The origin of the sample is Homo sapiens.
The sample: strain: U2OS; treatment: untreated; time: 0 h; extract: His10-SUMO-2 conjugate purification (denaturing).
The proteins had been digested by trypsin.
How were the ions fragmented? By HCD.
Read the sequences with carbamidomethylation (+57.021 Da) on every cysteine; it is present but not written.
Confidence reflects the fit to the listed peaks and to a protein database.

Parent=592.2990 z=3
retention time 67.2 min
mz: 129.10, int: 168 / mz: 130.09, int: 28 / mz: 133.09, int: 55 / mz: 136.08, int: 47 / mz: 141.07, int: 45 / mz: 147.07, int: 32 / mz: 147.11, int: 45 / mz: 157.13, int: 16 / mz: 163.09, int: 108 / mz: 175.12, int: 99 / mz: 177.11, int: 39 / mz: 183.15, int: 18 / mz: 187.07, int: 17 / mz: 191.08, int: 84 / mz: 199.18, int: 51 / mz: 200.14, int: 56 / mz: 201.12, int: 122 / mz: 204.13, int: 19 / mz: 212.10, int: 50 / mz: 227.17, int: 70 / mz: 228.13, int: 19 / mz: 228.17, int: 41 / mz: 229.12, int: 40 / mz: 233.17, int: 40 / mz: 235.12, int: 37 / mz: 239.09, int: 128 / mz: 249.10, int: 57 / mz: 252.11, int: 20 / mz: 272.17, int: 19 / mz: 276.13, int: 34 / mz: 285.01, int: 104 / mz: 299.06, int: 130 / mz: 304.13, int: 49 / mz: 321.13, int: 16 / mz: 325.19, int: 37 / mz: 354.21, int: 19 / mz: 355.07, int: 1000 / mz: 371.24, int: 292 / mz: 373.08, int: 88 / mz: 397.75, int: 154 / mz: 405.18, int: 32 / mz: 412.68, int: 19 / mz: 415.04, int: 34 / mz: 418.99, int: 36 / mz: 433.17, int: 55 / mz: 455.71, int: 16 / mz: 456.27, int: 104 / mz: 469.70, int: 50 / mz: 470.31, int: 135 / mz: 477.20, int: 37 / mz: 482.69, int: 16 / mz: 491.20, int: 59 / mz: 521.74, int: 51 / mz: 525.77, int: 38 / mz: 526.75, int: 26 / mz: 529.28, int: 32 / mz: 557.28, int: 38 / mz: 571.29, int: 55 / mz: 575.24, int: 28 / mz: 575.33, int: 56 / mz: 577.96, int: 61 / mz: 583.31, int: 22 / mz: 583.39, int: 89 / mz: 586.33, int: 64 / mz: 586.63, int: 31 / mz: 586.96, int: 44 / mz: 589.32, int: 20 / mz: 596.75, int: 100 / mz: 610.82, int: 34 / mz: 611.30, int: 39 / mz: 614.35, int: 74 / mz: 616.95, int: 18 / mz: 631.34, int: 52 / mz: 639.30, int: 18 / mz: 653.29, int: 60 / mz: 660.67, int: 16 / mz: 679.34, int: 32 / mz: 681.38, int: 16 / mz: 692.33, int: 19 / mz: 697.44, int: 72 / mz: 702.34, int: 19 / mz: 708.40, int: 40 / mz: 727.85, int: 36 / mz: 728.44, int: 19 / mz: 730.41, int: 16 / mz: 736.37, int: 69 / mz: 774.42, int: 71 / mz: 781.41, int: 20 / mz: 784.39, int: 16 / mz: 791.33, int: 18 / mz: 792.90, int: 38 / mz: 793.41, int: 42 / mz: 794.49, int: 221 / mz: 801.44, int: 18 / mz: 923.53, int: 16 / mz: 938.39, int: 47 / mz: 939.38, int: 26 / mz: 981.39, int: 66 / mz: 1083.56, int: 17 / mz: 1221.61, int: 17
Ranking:
1. (+43.01)-FINHHCEPNLVPVR: 99%
Mods: carbamylation on the N-terminus; Molecular formula: C78H119N25O21S; Explained intensity: 31%; Bond coverage: 12 of 13; Protein: Histone-lysine N-methyltransferase EHMT1 (EHMT1, Q9H9B1); Position in protein: 1198-1211; Protein's organism: Homo sapiens; Order not shown by the fragments: P12-V13
Identified fragments: a1 = 163.09; y1 = 175.12; b1 = 191.08; int PNL = 325.19; y3-NH3 = 354.21; y3 = 371.24; y7++ = 397.75; y4 = 470.31; b7-NH3++ = 482.69; b7++ = 491.20; y5 = 583.39; prec-NH3+++ = 586.63; b9++ = 596.75; y10++ = 610.82; b10++ = 653.29; y11++ = 679.34; b5 = 692.33; y6 = 697.44; y12-NH3++ = 727.85; y12++ = 736.37; y13-NH3++ = 784.39; y13++ = 792.90; y7 = 794.49; y8 = 923.53; b7 = 981.39; y9 = 1083.56